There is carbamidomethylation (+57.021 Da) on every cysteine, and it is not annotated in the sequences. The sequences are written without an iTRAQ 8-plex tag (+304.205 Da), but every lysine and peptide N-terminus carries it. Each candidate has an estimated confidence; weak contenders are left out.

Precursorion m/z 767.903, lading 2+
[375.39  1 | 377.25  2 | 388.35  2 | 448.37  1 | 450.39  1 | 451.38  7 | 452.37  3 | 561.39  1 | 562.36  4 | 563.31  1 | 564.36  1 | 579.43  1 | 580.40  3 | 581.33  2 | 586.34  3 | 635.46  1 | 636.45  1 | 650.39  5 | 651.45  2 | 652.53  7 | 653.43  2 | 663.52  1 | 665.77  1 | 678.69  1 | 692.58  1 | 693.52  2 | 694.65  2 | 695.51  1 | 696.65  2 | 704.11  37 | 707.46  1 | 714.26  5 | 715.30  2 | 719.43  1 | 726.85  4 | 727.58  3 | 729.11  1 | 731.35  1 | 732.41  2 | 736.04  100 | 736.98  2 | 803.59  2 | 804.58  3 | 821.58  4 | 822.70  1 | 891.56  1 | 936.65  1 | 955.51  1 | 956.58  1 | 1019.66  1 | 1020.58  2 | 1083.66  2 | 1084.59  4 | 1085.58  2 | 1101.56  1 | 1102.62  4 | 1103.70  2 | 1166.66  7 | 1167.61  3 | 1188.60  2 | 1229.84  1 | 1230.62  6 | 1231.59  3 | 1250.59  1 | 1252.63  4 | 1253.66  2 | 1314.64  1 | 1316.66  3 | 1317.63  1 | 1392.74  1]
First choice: M(+15.99)M(+15.99)DQIEK (probable)
Mods: oxidation on M1 and oxidation on M2 | Bond coverage: 4 of 6 | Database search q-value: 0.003 | From protein: RAB guanine nucleotide exchange factor 1 (Rabgef1, A0A8I6ABA8) | Protein positions: 231-237 | Precursor neutral mass: 1533.791 Da
Labelled peaks:
- y(1), 451.38
- b(3), 714.26
- y(2)-18, 562.36
- y(4), 821.58
- b(6), 1084.59
- y(2), 580.40
- y(4)-17, 804.58
- y(3), 693.52
- b(3) 13C, 715.30
- b(6) 13C, 1085.58
- y(2)-18 13C, 563.31
- y(4) 13C, 822.70

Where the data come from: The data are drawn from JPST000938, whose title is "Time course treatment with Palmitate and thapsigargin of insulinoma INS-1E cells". Material from Rattus rattus was analysed. Recorded for this sample: material: INS-1E insulinoma cells; strain: INS-1E. The protease used was trypsin. For these measurements the instrument was LTQ Orbitrap Velos and fragmentation was done by CID. Fragment m/z values are accurate only to about 0.5.